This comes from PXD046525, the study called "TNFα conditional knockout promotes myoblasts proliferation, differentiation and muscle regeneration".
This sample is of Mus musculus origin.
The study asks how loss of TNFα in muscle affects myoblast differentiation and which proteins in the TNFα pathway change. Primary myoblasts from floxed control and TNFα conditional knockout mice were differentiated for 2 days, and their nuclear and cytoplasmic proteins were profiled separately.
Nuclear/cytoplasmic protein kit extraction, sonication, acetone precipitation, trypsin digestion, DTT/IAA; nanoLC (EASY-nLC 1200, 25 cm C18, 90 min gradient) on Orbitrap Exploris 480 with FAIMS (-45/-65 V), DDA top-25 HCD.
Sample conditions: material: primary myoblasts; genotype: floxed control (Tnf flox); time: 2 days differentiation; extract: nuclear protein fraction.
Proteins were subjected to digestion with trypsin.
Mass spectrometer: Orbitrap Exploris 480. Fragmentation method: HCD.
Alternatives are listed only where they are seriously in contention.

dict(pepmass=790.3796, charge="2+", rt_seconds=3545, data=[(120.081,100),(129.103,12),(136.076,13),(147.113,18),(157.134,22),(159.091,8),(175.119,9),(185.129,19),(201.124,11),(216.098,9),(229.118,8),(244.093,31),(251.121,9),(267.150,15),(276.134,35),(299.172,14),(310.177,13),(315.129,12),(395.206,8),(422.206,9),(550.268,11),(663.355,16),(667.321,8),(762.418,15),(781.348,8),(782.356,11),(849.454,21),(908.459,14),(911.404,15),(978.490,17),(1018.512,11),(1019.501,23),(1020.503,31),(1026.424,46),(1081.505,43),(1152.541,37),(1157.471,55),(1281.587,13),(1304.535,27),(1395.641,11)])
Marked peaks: y1-H2O (129.103) | y1 (147.113) | a2 (157.134) | b2 (185.129) | b3 (299.172) | internal NEA (315.129) | y4 (422.206) | y5 (550.268) | y6 (663.355) | y7 (762.418) | y8 (849.454) | y9 (978.490) | y10 (1081.505) | y11 (1152.541) | y12 (1281.587) | y13 (1395.641)
Proposed sequence: ALNEACESVIQTACK
Confidence: high, 99%
Modified residues: none
Elemental formula: C64H110N18O24S2
Calculated mass: 1578.7382 Da
Precursor error: +4.1 ppm
From protein: Golgi apparatus protein 1 (Glg1, Q61543)
Protein positions: 498-512
Organism: Mus musculus
Measured neutral mass: 1578.745 Da
Order not shown by the fragments: A1-L2, T12-C14